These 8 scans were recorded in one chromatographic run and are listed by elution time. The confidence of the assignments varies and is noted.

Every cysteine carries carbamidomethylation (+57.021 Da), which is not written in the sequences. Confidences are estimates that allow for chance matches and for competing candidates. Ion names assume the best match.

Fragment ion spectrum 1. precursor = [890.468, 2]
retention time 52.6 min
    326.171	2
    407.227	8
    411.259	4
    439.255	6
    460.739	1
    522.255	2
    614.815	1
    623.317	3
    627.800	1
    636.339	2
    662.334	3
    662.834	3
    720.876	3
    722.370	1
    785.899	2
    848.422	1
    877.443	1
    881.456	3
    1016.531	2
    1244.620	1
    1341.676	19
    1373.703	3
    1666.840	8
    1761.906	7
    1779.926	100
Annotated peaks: int(PEV) at 326.171; y3 at 407.227; a4 at 411.259; b4 at 439.255; y4 at 522.255; y12-H2O²⁺ at 662.334; y12-NH3²⁺ at 662.834; y13²⁺ at 720.876; prec-H2O²⁺ at 881.456; y11 at 1244.620; y12 at 1341.676; b13 at 1373.703; y15 at 1666.840; prec at 1779.926
Peptide candidates:
1. LPEVPHGSTVQIDPYK | 90%

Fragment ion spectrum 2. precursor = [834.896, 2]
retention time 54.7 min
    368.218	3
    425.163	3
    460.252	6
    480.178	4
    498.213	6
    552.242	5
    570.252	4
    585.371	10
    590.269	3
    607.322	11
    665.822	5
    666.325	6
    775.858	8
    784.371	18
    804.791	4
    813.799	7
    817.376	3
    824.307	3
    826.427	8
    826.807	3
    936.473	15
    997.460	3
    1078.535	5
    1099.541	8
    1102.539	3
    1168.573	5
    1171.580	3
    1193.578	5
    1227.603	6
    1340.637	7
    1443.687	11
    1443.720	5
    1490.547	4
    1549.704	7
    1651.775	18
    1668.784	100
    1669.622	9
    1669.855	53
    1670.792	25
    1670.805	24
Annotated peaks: b4-NH3 at 425.163; y4 at 460.252; b6-H2O at 552.242; b6 at 570.252; y5 at 607.322; y14-NH3²⁺ at 775.858; y14²⁺ at 784.371; y8 at 936.473; y9 at 1099.541; y11 at 1227.603; prec at 1668.784
Peptide candidates:
1. TPENGAYTLDFTPSR | 90%

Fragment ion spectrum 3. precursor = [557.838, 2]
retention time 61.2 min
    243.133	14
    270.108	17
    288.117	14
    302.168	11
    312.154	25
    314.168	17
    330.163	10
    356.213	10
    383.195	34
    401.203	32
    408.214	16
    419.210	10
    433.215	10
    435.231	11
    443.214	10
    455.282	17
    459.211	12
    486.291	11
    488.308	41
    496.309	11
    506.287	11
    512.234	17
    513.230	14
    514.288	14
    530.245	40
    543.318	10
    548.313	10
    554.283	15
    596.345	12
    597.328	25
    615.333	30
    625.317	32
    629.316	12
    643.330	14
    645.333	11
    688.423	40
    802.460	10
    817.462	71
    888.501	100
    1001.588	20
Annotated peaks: int(AES-H2O) at 270.108; int(AES) at 288.117; int(LAES) at 401.203; int(ESIE) at 459.211; a5 at 486.291; y4 at 488.308; b5 at 514.288; y6 at 688.423; y7 at 817.462; y8 at 888.501; y9 at 1001.588
Peptide candidates:
1. LLAESIELVK | 95%

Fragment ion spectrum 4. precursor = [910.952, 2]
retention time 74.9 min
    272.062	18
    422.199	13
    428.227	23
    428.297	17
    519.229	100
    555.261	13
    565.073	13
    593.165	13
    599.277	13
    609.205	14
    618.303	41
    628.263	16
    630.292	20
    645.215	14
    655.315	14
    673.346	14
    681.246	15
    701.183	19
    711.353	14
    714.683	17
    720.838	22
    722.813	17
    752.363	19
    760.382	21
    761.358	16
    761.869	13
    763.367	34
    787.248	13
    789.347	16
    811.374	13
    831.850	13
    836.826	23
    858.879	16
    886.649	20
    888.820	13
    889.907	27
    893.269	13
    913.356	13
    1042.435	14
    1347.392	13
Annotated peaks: b3 at 428.227; y4 at 519.229; y5 at 618.303; b5-NH3 at 628.263; y13-H2O²⁺ at 752.363; y13²⁺ at 761.358
Peptide candidates:
1. IWQCGGQLLFVPCSR | 75%
2. LWQCGGQLLFVPCSR | 15%
Leucine and isoleucine cannot be told apart here.

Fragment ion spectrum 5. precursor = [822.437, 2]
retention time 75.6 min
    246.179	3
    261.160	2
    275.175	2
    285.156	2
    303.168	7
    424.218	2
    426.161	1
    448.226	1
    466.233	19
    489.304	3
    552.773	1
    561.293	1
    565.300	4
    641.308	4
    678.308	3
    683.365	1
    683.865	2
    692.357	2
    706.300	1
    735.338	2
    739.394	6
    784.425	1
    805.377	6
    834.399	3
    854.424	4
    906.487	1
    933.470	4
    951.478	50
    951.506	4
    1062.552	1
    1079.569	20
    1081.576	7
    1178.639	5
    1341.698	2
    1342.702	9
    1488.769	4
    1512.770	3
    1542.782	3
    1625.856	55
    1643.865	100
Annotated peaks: y2 at 246.179; b2 at 261.160; b3 at 424.218; y5 at 489.304; y10-NH3²⁺ at 552.773; y10²⁺ at 561.293; b11-H2O²⁺ at 641.308; y12-H2O²⁺ at 683.365; y12-H2O²⁺ M+1 at 683.865; y12²⁺ at 692.357; y13-H2O at 1512.770; prec at 1643.865
Peptide candidates:
1. LFYVEPDKYSGVVK | 90%

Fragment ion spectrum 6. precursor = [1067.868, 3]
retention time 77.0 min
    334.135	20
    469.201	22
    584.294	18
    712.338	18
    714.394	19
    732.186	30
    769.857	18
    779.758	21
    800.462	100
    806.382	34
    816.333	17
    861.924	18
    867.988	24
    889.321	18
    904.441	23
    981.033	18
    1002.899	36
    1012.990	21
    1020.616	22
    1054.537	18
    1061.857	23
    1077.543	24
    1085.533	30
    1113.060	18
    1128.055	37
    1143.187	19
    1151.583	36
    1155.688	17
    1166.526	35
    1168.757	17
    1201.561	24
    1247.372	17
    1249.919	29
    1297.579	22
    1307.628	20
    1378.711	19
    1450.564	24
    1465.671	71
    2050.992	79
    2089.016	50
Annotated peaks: b15²⁺ at 769.857; y7 at 800.462; b17²⁺ at 861.924; b21²⁺ at 1054.537; prec-H2O³⁺ at 1061.857; y9-NH3 at 1077.543; b22²⁺ at 1128.055; y10 at 1151.583; b11 at 1166.526; b23²⁺ at 1201.561; y12 at 1378.711; b20 at 2050.992
Peptide candidates:
1. HQGTITVNEEGTEAAALTQVGFM[Oxidation]PLSSQIR | 90%

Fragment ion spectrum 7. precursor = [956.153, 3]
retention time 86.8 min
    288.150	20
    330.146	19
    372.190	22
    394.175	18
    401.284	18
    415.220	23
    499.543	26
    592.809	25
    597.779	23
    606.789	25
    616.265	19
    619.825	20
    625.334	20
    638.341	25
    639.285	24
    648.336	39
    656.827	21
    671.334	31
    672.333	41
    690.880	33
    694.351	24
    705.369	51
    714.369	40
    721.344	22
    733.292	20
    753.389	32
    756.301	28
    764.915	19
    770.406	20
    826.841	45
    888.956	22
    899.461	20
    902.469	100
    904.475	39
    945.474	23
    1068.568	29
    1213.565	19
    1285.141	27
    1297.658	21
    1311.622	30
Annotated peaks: y3 at 401.284; int(LSVD) at 415.220; y10-H2O²⁺ at 597.779; y10²⁺ at 606.789; b6 at 625.334; y12-NH3²⁺ at 721.344; b7 at 753.389; y7-NH3 at 770.406; y8 at 902.469; y11 at 1311.622
Peptide candidates:
1. AVQPTQQLSVDQIFVM[Oxidation]YDSGNQLIR | 90%

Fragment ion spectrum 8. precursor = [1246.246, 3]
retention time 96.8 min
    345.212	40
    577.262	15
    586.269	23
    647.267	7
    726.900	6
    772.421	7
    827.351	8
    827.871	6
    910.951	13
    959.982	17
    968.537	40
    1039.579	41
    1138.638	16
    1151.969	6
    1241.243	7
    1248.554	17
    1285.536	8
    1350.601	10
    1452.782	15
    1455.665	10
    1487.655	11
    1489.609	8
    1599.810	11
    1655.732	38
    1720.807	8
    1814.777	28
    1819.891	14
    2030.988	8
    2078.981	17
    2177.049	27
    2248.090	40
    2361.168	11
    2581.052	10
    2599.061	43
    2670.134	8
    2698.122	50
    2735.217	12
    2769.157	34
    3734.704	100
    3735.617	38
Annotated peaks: y3 at 345.212; b5 at 577.262; b6-NH3 at 647.267; y13²⁺ at 726.900; y7 at 772.421; b7 at 827.351; y9 at 968.537; y10 at 1039.579; y11 at 1138.638; y13 at 1452.782; y26²⁺ at 1455.665; b13 at 1489.609; y14 at 1599.810; y19 at 2177.049; y20 at 2248.090; y21 at 2361.168; b22-H2O at 2581.052; b22 at 2599.061; a23 at 2670.134; b23 at 2698.122; b24 at 2769.157
Peptide candidates:
1. GIDQYSYDGDDFLAFDDVTM[Oxidation]QWVAPVDQALPTK | 90%

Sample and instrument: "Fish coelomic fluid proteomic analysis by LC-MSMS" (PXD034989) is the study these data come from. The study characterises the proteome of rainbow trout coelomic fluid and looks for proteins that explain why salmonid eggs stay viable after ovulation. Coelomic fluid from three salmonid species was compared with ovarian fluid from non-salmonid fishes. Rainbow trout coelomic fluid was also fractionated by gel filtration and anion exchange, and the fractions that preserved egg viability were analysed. Cleavage enzyme: trypsin. The data come from timsTOF Pro.